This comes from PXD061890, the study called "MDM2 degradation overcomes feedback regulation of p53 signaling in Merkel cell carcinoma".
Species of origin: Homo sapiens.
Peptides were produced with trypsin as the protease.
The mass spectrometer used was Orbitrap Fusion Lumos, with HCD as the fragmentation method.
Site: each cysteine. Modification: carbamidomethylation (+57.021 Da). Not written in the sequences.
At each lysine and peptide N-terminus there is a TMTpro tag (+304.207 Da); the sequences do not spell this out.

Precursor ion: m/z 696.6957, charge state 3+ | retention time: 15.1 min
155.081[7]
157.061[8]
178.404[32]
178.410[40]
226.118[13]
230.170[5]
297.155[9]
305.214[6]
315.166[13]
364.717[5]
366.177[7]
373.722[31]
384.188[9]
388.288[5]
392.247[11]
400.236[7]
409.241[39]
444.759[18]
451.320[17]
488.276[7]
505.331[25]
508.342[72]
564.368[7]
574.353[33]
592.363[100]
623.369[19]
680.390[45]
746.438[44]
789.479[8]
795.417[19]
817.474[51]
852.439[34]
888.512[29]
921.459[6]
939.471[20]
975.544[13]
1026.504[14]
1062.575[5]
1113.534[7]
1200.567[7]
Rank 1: SLSPGAASSSSGDGDGK (almost certain, 99%)
Mods: only the fixed ones
Formula: C73[13C]14H144N20[15N]4O34
Calculated mass: 2087.0628 Da
Precursor mass error: +1.2 ppm
Intensity explained: 74%
Backbone bonds with an ion: 15 of 16
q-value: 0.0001
Protein: Zinc finger protein AEBP2 (AEBP2, Q6ZN18)
Residues: 139-155
Organism: Homo sapiens
Observed mass: 2087.065 Da
Stretches of unproven order: P4-G5
Peak identities:
- 155.081: int. PG
- 226.118: int. PGA
- 297.155: int. PGAA
- 305.214: whole tag
- 384.188: int. PGAAS
- 392.247: b1
- 451.320: y1
- 505.331: b2
- 508.342: y2
- 564.368: a3
- 574.353: b3-H2O
- 592.363: b3
- 623.369: y3
- 680.390: y4
- 746.438: b5
- 789.479: a6
- 795.417: y5
- 817.474: b6
- 852.439: y6
- 888.512: b7
- 921.459: y7-H2O
- 939.471: y7
- 975.544: b8
- 1026.504: y8
- 1062.575: b9
- 1113.534: y9
- 1200.567: y10